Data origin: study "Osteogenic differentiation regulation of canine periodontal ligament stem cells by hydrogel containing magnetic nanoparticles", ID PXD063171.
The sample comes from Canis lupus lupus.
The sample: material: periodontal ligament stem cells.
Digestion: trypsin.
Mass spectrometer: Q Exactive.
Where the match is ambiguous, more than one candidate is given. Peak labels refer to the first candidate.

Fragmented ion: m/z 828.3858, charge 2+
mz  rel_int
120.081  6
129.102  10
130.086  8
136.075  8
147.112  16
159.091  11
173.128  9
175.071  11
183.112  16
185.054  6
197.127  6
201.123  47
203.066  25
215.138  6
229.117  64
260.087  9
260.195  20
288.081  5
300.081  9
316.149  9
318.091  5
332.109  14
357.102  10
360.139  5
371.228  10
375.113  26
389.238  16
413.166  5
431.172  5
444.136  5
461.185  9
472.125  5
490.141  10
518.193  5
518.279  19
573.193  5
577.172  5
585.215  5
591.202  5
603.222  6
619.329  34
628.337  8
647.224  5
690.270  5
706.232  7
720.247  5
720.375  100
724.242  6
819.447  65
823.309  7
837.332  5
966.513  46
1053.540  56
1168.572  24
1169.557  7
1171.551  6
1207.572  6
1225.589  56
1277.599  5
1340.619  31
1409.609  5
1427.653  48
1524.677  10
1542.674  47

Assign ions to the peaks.
147.112 is y1, 260.195 is y2, 389.238 is y3, 518.279 is y4, 619.329 is y5, 720.375 is y6, 819.447 is y7, 966.513 is y8, 1053.540 is y9, 1168.572 is y10, 1225.589 is y11, 1340.619 is y12, 1427.653 is y13, 1542.674 is y14, 229.117 is b2, 316.149 is b3, 431.172 is b4, 603.222 is b6, 837.332 is b8, 129.102 is y1-H2O, 130.086 is y1-NH3, 371.228 is y3-H2O, 1207.572 is y11-H2O, 1524.677 is y14-H2O, 413.166 is b4-H2O, 585.215 is b6-H2O, 201.123 is a2, 175.071 is internal-DS-CO, 185.054 is internal-DS-H2O, 203.066 is internal-DS, 260.087 is internal-SDG, 288.081 is internal-DGD, 300.081 is internal-DSD-H2O, 318.091 is internal-DSD, 360.139 is internal-TEE, 375.113 is internal-DSDG, 461.185 is internal-TTEE, 120.081 is F immonium

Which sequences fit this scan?
IDSDGDSFVTTEELK, probability 99%